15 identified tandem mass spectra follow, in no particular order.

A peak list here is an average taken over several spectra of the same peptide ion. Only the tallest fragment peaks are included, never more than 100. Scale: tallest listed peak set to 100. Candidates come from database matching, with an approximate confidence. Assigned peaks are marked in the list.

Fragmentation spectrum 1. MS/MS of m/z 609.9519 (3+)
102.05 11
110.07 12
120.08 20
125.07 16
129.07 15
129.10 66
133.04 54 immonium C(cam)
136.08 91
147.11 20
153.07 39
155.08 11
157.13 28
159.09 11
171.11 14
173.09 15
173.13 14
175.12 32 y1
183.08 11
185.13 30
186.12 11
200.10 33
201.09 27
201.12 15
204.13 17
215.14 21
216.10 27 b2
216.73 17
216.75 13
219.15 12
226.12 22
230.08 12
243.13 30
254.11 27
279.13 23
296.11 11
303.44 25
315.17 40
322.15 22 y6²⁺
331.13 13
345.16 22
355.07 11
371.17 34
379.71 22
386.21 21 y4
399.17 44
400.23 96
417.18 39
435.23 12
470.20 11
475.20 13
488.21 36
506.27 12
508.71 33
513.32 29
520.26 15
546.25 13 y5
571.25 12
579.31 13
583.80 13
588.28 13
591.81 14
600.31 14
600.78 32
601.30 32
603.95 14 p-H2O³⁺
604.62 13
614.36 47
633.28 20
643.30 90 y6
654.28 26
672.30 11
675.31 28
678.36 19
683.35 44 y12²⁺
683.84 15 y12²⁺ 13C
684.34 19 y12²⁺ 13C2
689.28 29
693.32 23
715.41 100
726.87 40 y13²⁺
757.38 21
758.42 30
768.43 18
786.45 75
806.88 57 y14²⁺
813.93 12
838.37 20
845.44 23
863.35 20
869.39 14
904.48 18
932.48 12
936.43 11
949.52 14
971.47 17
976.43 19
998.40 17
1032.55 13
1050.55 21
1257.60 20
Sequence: TNC[+57.0215]SPRPIC[+57.0215]VPC[+57.0215]PGGR
Assignment confidence: 90%

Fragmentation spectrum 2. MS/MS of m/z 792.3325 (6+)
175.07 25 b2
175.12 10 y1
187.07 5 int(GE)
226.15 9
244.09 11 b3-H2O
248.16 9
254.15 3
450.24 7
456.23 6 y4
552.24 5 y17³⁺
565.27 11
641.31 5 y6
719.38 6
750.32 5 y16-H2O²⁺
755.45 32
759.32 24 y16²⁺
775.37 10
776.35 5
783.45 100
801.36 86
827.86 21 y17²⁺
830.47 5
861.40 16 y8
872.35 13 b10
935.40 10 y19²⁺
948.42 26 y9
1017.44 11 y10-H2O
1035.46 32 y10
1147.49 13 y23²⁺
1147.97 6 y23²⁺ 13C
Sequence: SSSSGQHGSGLGESSGFGHHESSSGQSSSYSQHGSGSGHSSGYGQHGSR
Assignment confidence: 90%

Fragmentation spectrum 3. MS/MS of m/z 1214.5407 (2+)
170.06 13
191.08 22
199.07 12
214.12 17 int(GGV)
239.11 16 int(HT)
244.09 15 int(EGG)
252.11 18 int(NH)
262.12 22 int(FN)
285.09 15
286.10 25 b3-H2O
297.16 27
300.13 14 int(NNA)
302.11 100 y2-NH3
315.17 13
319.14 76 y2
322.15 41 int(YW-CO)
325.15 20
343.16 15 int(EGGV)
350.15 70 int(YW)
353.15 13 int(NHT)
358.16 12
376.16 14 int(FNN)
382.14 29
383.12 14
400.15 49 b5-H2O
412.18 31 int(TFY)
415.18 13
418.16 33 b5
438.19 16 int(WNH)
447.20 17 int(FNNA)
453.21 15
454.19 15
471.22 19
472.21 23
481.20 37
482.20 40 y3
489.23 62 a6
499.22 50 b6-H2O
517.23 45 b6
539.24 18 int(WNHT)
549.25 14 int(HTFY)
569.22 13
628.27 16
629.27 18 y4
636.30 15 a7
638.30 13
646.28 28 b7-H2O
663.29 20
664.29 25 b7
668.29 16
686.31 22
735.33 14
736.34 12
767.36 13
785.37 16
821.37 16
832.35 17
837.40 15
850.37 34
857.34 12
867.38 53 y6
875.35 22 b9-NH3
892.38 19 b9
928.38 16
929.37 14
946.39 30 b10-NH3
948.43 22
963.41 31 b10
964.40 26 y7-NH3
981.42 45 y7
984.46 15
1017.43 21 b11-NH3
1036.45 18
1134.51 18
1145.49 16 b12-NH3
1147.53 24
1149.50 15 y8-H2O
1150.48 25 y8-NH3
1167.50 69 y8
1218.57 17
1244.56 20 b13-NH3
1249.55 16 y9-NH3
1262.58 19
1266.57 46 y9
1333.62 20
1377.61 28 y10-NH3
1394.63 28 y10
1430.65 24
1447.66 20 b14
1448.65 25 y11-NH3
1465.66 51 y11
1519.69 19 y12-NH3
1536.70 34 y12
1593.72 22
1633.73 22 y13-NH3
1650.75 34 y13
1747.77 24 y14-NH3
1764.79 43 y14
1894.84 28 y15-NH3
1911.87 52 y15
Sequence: SSEGGVFNNAAQVWNHTFYWN
Assignment confidence: 99%

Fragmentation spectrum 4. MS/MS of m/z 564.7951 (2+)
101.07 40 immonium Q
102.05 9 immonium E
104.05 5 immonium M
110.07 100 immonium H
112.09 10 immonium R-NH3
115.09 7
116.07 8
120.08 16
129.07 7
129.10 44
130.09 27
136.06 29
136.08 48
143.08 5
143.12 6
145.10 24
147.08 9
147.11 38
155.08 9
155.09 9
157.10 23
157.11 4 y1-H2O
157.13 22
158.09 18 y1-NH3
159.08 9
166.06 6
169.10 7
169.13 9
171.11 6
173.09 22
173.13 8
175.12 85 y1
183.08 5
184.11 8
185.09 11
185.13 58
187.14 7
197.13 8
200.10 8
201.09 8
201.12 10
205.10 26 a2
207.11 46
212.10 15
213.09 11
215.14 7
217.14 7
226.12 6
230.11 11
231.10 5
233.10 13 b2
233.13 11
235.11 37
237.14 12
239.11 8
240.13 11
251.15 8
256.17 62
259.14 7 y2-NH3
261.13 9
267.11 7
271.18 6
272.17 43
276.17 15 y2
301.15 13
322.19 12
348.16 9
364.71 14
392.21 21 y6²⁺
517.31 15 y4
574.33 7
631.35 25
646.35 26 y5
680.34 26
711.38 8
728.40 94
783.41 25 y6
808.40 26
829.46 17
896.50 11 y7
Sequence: TMIHEQITR
Assignment confidence: 99%

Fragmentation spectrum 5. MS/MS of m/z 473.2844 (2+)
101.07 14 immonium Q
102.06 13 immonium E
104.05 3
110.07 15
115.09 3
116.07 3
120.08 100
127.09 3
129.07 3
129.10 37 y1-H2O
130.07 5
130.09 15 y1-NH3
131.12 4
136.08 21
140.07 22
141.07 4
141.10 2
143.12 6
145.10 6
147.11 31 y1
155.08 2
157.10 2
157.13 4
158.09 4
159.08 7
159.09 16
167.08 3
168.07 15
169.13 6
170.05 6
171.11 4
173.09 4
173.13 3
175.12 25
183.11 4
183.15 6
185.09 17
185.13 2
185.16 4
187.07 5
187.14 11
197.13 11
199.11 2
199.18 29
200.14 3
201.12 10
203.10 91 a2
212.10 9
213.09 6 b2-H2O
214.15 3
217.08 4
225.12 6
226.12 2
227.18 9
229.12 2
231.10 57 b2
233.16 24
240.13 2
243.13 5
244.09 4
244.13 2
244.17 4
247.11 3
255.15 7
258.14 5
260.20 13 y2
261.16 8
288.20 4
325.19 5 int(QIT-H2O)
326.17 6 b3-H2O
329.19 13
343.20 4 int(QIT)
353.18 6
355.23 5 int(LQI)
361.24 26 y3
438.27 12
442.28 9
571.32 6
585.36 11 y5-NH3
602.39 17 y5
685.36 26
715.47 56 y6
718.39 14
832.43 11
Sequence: TELQITLK
Assignment confidence: 99%

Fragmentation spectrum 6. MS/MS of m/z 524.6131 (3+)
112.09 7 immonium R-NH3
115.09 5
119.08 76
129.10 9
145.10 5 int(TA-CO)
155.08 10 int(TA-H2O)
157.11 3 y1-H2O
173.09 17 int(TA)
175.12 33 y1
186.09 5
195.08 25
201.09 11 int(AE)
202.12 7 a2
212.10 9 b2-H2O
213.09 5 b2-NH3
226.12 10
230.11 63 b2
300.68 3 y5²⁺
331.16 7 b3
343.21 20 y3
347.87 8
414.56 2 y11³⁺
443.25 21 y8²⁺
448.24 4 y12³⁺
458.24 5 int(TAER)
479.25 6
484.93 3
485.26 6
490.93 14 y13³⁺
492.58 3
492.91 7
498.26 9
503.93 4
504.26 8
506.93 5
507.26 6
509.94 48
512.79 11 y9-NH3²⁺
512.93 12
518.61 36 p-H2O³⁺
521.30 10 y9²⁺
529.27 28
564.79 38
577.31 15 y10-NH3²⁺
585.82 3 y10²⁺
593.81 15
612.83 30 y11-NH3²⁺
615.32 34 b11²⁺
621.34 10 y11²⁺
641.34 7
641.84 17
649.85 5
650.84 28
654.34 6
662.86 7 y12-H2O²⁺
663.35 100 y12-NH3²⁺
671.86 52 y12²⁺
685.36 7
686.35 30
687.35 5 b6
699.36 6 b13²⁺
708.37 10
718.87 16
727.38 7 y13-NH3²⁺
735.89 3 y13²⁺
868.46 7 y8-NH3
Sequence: TQTAERPSTTRPAR
Assignment confidence: 99%

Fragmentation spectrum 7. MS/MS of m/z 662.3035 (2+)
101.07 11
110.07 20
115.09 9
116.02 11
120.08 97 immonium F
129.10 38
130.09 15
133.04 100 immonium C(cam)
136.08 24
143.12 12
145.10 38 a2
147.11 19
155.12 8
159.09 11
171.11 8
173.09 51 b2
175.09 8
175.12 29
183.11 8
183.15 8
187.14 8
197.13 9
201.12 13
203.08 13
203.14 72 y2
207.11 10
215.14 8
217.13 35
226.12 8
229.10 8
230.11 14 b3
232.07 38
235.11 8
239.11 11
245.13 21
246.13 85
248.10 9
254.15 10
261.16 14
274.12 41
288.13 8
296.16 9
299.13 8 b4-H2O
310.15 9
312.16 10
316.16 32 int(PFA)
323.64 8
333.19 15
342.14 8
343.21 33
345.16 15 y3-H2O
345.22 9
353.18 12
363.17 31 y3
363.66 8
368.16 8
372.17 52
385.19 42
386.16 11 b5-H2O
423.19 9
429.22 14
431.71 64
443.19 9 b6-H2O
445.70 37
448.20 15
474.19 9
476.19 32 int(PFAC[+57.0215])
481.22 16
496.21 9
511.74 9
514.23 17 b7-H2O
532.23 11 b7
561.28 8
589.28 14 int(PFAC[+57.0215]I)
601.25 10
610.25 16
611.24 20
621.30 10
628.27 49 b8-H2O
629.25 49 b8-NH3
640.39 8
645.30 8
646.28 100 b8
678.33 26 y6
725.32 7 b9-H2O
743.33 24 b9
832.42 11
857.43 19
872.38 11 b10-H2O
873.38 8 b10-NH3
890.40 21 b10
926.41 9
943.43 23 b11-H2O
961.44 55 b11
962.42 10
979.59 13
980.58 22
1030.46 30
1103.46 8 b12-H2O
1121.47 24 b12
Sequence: TAGSSGANPFAC[+57.0215]IA
Assignment confidence: 99%

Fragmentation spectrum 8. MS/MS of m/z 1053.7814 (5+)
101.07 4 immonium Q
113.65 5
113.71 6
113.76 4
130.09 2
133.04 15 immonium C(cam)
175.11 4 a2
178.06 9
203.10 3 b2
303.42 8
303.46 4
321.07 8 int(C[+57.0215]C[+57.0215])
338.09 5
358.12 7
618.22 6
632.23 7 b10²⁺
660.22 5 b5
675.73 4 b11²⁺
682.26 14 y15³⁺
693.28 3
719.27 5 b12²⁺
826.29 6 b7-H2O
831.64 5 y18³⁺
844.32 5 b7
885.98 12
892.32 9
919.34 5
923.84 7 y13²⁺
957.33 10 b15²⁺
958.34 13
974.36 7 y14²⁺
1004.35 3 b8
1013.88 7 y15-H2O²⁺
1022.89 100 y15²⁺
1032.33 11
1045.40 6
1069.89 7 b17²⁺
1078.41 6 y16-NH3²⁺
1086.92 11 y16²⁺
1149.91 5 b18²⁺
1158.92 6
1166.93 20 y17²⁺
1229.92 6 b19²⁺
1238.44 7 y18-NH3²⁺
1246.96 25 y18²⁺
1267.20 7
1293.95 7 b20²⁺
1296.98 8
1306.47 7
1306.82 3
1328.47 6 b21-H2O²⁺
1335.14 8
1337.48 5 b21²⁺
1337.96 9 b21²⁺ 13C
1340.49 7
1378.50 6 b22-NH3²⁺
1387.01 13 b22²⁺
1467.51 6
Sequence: TTC[+57.0215]C[+57.0215]HPSC[+57.0215]C[+57.0215]VSSC[+57.0215]C[+57.0215]RPQC[+57.0215]C[+57.0215]QSVC[+57.0215]C[+57.0215]QPTC[+57.0215]C[+57.0215]RPQC[+57.0215]C[+57.0215]QTTC[+57.0215]C[+57.0215]R
Assignment confidence: 90%

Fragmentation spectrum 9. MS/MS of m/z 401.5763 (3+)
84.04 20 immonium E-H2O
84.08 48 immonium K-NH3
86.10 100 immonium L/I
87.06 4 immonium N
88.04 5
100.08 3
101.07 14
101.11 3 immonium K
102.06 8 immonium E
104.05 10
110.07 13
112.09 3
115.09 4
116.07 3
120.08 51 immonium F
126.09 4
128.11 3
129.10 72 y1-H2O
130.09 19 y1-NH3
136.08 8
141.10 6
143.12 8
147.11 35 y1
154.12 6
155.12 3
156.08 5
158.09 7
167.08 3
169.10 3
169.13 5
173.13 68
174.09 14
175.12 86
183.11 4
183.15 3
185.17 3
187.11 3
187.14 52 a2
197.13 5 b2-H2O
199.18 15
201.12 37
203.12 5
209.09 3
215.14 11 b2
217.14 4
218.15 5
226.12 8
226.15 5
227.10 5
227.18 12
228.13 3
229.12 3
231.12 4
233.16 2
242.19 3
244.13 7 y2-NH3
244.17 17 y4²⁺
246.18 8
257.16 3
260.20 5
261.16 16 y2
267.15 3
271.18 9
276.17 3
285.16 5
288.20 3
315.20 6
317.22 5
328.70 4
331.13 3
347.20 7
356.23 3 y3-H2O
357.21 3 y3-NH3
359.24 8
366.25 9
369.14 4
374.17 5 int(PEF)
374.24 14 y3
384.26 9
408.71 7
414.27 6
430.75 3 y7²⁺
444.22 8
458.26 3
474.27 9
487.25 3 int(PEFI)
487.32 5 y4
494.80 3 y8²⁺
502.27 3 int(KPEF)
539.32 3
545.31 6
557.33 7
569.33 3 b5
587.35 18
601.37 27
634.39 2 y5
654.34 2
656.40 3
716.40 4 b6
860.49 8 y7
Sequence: TLKPEFIINK
Assignment confidence: 99%

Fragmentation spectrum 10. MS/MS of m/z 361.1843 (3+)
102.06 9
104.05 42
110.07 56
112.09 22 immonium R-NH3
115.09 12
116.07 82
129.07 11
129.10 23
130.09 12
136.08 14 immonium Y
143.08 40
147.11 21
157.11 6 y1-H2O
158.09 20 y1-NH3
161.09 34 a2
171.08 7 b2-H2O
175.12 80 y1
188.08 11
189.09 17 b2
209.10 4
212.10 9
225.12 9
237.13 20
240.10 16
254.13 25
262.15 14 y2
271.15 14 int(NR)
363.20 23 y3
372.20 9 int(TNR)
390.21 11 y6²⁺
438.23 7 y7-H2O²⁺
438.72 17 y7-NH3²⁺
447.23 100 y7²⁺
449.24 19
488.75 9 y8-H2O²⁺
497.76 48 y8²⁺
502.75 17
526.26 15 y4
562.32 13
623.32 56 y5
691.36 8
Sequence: STNRPYTSR
Assignment confidence: 99%

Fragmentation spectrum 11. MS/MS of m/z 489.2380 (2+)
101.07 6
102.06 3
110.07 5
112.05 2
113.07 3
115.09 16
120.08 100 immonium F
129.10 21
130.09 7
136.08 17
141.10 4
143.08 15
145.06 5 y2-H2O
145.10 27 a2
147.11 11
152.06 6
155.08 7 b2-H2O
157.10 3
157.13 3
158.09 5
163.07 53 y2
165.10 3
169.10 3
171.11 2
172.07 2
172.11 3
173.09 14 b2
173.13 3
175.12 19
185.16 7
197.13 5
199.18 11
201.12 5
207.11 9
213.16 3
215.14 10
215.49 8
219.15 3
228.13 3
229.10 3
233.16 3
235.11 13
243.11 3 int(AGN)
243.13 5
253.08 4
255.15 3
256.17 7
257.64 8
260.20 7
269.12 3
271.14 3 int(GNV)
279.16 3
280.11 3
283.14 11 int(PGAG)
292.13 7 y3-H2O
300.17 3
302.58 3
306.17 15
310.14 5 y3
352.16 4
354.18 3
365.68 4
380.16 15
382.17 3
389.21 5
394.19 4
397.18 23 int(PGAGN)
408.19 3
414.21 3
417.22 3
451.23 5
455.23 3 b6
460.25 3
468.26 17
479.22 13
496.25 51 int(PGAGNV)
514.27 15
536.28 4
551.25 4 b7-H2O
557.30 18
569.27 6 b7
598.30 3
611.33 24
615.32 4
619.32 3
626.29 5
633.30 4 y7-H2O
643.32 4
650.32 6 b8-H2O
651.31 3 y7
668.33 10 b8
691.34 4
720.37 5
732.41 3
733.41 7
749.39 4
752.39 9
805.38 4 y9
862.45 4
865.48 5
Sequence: TAPGAGNVFSG
Assignment confidence: 99%

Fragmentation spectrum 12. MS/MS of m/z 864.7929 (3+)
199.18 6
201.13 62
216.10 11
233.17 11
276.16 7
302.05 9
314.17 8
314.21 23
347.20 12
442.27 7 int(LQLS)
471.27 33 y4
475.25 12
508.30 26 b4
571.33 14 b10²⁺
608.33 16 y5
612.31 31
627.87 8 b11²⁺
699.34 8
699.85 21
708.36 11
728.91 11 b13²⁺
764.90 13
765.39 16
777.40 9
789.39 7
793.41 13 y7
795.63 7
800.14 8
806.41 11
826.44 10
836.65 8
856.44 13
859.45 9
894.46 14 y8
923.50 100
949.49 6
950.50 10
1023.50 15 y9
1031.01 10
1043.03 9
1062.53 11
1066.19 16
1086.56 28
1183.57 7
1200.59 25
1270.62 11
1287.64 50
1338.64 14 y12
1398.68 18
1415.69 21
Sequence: TLHRPPPTLQLSDLETGQHPAQR
Assignment confidence: 90%

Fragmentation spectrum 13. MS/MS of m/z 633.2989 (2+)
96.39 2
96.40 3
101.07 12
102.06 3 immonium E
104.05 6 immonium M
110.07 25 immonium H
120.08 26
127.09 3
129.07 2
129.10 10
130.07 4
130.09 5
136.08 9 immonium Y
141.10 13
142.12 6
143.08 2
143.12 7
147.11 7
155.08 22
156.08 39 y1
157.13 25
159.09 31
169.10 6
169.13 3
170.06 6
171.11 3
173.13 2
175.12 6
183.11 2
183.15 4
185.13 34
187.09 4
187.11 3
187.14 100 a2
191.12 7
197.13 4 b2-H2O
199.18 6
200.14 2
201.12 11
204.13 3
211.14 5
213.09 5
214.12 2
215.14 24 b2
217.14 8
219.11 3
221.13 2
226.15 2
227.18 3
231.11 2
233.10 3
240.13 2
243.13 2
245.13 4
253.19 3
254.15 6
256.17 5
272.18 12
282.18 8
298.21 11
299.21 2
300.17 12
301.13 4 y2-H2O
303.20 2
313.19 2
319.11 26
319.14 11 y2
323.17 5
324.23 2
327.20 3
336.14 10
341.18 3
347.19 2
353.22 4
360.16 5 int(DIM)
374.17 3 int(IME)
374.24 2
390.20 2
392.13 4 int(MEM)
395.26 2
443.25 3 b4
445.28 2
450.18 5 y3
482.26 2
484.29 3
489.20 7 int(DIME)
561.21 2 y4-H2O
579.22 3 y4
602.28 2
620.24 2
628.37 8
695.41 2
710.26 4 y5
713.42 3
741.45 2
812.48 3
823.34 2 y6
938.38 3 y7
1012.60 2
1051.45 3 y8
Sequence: TIIDIMEMYH
Assignment confidence: 99%

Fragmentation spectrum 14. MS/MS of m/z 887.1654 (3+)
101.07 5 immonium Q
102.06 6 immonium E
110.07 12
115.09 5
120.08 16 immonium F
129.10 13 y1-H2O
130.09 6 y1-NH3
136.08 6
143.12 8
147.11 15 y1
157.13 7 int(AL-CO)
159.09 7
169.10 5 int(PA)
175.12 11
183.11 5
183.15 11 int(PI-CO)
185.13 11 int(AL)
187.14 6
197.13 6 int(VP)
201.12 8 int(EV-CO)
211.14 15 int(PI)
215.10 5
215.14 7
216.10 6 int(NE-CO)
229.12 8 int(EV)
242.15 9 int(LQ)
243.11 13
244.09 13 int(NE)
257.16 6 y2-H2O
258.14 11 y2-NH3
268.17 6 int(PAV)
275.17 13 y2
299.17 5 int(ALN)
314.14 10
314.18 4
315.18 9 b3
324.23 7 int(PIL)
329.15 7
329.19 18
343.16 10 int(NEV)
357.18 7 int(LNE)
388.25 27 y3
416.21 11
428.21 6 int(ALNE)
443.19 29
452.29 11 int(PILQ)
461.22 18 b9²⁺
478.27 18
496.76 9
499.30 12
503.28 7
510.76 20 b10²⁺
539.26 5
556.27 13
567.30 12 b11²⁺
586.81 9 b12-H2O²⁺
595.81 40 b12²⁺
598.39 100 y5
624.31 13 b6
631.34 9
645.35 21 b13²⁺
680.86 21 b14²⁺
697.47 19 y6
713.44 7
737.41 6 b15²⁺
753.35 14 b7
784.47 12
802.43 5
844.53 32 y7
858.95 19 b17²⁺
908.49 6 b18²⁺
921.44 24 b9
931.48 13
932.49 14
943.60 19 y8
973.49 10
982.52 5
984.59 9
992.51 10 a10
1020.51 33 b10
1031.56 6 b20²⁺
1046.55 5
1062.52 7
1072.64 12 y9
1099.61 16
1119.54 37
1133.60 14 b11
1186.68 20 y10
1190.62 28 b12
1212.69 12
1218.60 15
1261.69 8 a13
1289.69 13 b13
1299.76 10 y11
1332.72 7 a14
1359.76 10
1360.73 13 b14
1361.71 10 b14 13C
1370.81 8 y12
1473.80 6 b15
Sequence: TGRPPDEPAVLGVALNEVFVPILQK
Assignment confidence: 99%

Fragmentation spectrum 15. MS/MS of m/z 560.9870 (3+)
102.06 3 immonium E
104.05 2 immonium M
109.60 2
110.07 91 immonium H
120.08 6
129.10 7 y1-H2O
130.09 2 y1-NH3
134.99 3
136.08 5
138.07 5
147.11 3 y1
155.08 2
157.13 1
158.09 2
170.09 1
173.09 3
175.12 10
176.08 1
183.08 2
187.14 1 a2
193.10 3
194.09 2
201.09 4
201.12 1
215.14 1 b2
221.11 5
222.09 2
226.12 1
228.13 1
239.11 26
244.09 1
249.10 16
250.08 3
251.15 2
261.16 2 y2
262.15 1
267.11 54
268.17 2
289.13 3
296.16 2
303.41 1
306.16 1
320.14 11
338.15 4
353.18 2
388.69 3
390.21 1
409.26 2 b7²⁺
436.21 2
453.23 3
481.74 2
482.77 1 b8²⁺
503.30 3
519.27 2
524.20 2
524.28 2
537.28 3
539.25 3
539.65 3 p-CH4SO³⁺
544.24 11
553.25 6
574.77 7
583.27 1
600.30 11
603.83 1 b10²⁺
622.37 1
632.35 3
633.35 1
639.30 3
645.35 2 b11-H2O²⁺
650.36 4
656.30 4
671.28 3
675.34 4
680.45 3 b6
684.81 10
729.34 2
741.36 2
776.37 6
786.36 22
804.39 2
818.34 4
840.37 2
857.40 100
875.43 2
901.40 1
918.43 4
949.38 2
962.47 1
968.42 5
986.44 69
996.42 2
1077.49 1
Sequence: TIRIPVHM[+15.9949]IETINK
Assignment confidence: 99%

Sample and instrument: Source organism: Escherichia coli. Fragmentation method: HCD.